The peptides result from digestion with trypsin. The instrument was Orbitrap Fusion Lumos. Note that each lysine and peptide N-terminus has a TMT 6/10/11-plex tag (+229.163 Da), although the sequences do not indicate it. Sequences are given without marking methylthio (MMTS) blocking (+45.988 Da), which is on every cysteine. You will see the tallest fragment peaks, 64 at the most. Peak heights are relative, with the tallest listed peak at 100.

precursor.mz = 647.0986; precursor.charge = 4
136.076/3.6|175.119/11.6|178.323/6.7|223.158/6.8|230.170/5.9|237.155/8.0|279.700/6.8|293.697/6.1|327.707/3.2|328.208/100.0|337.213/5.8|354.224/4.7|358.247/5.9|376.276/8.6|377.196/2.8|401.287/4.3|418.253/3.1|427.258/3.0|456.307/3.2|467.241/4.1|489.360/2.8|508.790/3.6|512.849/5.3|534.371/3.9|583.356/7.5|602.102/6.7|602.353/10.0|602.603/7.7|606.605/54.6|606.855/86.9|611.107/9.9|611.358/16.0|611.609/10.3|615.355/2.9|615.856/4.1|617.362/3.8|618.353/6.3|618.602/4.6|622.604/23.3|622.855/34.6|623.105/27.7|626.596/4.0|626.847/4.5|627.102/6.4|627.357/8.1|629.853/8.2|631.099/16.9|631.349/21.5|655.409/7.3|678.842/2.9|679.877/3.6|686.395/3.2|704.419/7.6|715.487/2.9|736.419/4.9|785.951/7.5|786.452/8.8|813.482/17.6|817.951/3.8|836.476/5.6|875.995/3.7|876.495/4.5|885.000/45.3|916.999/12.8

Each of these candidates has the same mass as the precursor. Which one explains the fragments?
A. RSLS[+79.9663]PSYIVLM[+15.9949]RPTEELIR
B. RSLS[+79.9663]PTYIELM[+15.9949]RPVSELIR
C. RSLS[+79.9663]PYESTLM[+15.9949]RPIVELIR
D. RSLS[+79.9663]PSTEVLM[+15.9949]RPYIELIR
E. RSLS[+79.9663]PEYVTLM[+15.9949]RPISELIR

B; RSLS[+79.9663]PTYIELM[+15.9949]RPVSELIR.

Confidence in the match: very strong
Annotation: immonium Y = 136.08; y1 = 175.12; whole tag = 230.17; b2(2+) = 237.16; b3(2+) = 293.70; b4-H3PO4(2+) = 328.21; b4(2+) = 377.20; y3 = 401.29; b6-H3PO4(2+) = 427.26; b6-H2O(2+) = 467.24; b7-H3PO4(2+) = 508.79; y10-CH4SO(2+) = 583.36; y10(2+) = 615.36; y10(2+) 13C = 615.86; y5 = 617.36; prec-H3PO4(4+) = 622.60; prec-H3PO4(4+) 13C = 622.86; prec-H3PO4(4+) 13C2 = 623.11; b9-H3PO4(2+) = 629.85; prec-CH4SO(4+) = 631.10; prec-CH4SO(4+) 13C = 631.35; b4-H3PO4 = 655.41; b9(2+) = 678.84; y11(2+) = 679.88; b10-H3PO4(2+) = 686.40; y12-CH4SO(2+) = 704.42; y12(2+) = 736.42; y13-CH4SO(2+) = 785.95; y13-CH4SO(2+) 13C = 786.45; y7 = 813.48; y13(2+) = 817.95; y15-CH4SO(2+) = 885.00; y15(2+) = 917.00